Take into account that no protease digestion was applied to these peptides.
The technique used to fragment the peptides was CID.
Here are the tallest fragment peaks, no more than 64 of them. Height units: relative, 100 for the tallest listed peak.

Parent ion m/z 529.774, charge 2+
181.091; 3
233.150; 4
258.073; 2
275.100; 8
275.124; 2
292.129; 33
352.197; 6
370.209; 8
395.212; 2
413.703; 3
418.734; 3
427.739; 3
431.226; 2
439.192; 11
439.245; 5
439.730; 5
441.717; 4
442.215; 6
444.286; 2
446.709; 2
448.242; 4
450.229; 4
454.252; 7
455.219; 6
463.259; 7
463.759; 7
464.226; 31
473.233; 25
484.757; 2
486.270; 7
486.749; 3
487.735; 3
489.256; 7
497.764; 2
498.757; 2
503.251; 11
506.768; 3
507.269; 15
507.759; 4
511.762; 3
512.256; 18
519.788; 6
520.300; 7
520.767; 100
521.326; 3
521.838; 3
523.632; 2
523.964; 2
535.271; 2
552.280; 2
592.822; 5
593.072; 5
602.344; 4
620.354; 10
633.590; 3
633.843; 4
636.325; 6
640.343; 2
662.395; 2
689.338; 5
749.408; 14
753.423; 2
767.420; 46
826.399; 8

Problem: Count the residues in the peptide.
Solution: 8 residues in total.

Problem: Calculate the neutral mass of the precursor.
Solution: Take the m/z, subtract 1.00728, multiply what remains by 2, and you get 1057.533 Da.

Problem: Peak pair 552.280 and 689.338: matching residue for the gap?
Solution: Between the peaks lies a gap of 137.058, matching histidine (H), for which the residue mass is 137.059.

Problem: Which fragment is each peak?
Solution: 233.15 is y2; 370.21 is y3; 507.27 is y4; 620.35 is y5; 767.42 is y6; 448.24 is y7^2+; 292.13 is b2; 439.19 is b3; 552.28 is b4; 689.34 is b5; 826.40 is b6; 413.70 is b6^2+; 464.23 is b7^2+; 352.20 is y3-H2O; 489.26 is y4-H2O; 602.34 is y5-H2O; 749.41 is y6-H2O; 439.73 is y7-NH3^2+; 275.10 is b2-NH3; 455.22 is b7-H2O^2+; 520.77 is prec-H2O^2+; 275.12 is int(HH)

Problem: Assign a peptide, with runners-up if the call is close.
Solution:
* YQFLHHTL, very strong

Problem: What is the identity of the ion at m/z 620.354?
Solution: The ion y5 gives the peak at m/z 620.354; it corresponds to the last 5 residues (LHHTL), charge 1+.

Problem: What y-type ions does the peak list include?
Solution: y2, y3, y4, y5, y6 and y7.

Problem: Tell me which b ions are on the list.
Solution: b2, b3, b4, b5, b6 and b7.